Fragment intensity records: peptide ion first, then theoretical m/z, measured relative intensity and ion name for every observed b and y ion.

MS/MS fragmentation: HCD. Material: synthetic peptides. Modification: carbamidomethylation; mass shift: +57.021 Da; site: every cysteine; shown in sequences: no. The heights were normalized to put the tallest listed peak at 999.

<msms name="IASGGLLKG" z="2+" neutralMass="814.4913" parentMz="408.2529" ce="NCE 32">
<m_z>185.128 204.134 272.160 317.218 386.203 430.302 487.324 499.287 544.345 631.377 702.414</m_z>
<height>709 809 50 500 400 80 120 170 220 999 889</height>
<ion>"b2" "y2" "b3" "y3" "b5" "y4" "y5" "b6" "y6" "y7" "y8"</ion>
</msms>

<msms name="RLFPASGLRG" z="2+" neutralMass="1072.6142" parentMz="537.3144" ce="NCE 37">
<m_z>232.140 270.192 293.179 329.188 345.224 402.246 402.722 417.261 489.278 499.798 514.314 560.315 585.351 657.368 672.383 729.404 804.436 842.488 917.520</m_z>
<height>70 90 20 140 30 50 40 330 90 240 30 150 190 999 140 689 679 290 519</height>
<ion>"y2" "b2" "b5²⁺" "y7²⁺" "y3" "y4" "y8²⁺" "b3" "y5" "b9²⁺" "b4" "y6" "b5" "y7" "b6" "b7" "y8" "b8" "y9"</ion>
</msms>

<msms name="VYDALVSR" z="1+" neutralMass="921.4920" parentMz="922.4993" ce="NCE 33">
<m_z>175.119 262.151 263.139 361.219 378.166 449.203 474.303 545.341 562.287 660.367 661.356</m_z>
<height>230 80 60 50 230 330 40 999 220 40 40</height>
<ion>"y1" "y2" "b2" "y3" "b3" "b4" "y4" "y5" "b5" "y6" "b6"</ion>
</msms>

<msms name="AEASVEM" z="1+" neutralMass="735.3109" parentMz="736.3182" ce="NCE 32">
<m_z>150.058 201.087 272.124 279.101 359.156 378.169 458.225 587.267</m_z>
<height>56 999 550 191 438 56 135 34</height>
<ion>"y1" "b2" "b3" "y2" "b4" "y3" "b5" "b6"</ion>
</msms>

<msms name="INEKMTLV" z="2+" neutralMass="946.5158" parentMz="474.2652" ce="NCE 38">
<m_z>118.086 228.134 231.170 332.218 357.177 359.184 591.353 616.312 717.360</m_z>
<height>999 410 200 50 190 50 70 140 210</height>
<ion>"y1" "b2" "y2" "y3" "b3" "b6²⁺" "y5" "b5" "b6"</ion>
</msms>

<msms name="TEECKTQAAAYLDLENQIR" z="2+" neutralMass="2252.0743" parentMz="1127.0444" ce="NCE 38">
<m_z>175.119 231.098 288.203 360.140 416.262 520.171 530.305 648.266 659.347 749.313 772.431 877.372 887.458 948.409 1000.542 1163.605 1234.643 1305.680 1376.717 1504.775 1605.823</m_z>
<height>280 539 60 400 70 150 430 60 150 190 999 60 270 50 290 420 500 609 460 190 270</height>
<ion>"y1" "b2" "y2" "b3" "y3" "b4" "y4" "b5" "y5" "b6" "y6" "b7" "y7" "b8" "y8" "y9" "y10" "y11" "y12" "y13" "y14"</ion>
</msms>

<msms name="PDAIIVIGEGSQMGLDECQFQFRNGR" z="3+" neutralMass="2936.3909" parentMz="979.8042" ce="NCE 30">
<m_z>175.119 213.087 232.140 284.124 346.183 397.208 510.292 606.788 609.361 671.309 722.445 813.876 1015.452 1079.973 1108.484 1212.569 1214.560 1271.102 1327.644 1341.612</m_z>
<height>80 270 20 999 60 699 370 20 270 160 20 30 190 80 400 30 290 160 30 90</height>
<ion>"y1" "b2" "y2" "b3" "y3" "b4" "b5" "y9²⁺" "b6" "y10²⁺" "b7" "y13²⁺" "y17²⁺" "y18²⁺" "y19²⁺" "y9" "y21²⁺" "y22²⁺" "y23²⁺" "y10"</ion>
</msms>

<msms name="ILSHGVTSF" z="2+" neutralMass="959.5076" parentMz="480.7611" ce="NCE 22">
<m_z>166.086 227.175 253.118 304.182 354.166 354.706 398.222 424.219 451.266 508.288 510.256 607.356 647.315 708.404 734.347 795.436 847.431</m_z>
<height>999 200 759 10 220 50 100 20 40 40 20 500 30 659 569 639 210</height>
<ion>"y1" "b2" "y2" "b6²⁺" "y3" "b7²⁺" "b8²⁺" "y8²⁺" "b4" "b5" "y5" "b6" "y6" "b7" "y7" "b8" "y8"</ion>
</msms>

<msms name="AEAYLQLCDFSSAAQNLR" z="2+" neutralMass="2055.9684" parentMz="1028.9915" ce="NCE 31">
<m_z>175.119 201.087 272.124 288.203 402.246 435.187 530.305 548.271 601.342 672.379 676.330 759.411 789.414 846.443 949.445 993.511 1108.538 1268.569 1381.653 1509.711 1622.796</m_z>
<height>180 400 999 100 200 370 210 250 310 230 190 410 140 519 20 480 450 999 599 280 70</height>
<ion>"y1" "b2" "b3" "y2" "y3" "b4" "y4" "b5" "y5" "y6" "b6" "y7" "b7" "y8" "b8" "y9" "y10" "y11" "y12" "y13" "y14"</ion>
</msms>

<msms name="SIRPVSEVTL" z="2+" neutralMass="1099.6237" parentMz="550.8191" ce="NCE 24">
<m_z>132.102 201.123 233.150 332.218 357.224 385.214 434.748 485.272 553.346 640.378 744.414 769.420 868.489 900.515 969.536</m_z>
<height>120 50 729 40 50 60 190 649 60 30 30 380 999 20 220</height>
<ion>"y1" "b2" "y2" "y3" "b3" "b7²⁺" "b8²⁺" "b9²⁺" "b5" "b6" "y7" "b7" "b8" "y8" "b9"</ion>
</msms>

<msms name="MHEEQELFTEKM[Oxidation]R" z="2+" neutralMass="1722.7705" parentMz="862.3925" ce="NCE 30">
<m_z>175.119 269.107 398.149 527.192 655.250 728.343 784.293 796.872 827.408 897.377 940.492 1044.446 1069.535 1197.593 1326.636 1455.678</m_z>
<height>50 999 430 160 80 80 190 280 220 100 90 60 80 60 170 240</height>
<ion>"y1" "b2" "b3" "b4" "b5" "y11²⁺" "b6" "y12²⁺" "y6" "b7" "y7" "b8" "y8" "y9" "y10" "y11"</ion>
</msms>